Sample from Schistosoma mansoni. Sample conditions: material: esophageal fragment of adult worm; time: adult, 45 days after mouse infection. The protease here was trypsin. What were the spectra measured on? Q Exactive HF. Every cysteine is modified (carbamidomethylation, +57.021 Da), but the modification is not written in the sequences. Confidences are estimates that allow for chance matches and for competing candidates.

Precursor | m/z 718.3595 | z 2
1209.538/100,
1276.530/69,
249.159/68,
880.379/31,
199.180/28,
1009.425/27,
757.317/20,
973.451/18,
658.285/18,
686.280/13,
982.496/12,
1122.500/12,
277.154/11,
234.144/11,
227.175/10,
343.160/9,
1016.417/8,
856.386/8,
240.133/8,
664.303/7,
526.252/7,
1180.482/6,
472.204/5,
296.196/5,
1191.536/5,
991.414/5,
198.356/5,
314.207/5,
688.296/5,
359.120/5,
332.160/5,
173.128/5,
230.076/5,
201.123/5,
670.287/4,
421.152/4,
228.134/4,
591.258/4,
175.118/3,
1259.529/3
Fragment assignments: {"y1 +R": 175.118, "y5": 664.303, "y7 +SE": 880.379, "y8 +E": 1009.425, "y9 +L": 1122.500, "y10 +S": 1209.538, "b2 +II": 227.175, "b3 +S": 314.207, "y8-H2O": 991.414, "y10-H2O": 1191.536, "b3-H2O": 296.196, "a2": 199.180, "IS-CO internal": 173.128, "IS internal": 201.123}
Proposed sequence: IISLESECSELR (secure)
Modifications: only the fixed ones
Formula: C59H102N16O23S
Theoretical neutral mass: 1434.7024 Da
Share of listed intensity explained: 43%
Backbone bonds with an ion: 6 of 11
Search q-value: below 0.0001
Observed mass: 1434.704 Da
Order not shown by the fragments: S6-E7, C8-L11
Further peaks fit a co-eluting peptide: YILNDEKPYCVACYESK [z=3] - y2 234.144, b2 277.154, y4 526.252, y5 686.280, y6 757.317, y7 856.386, y8 1016.417, y10 1276.530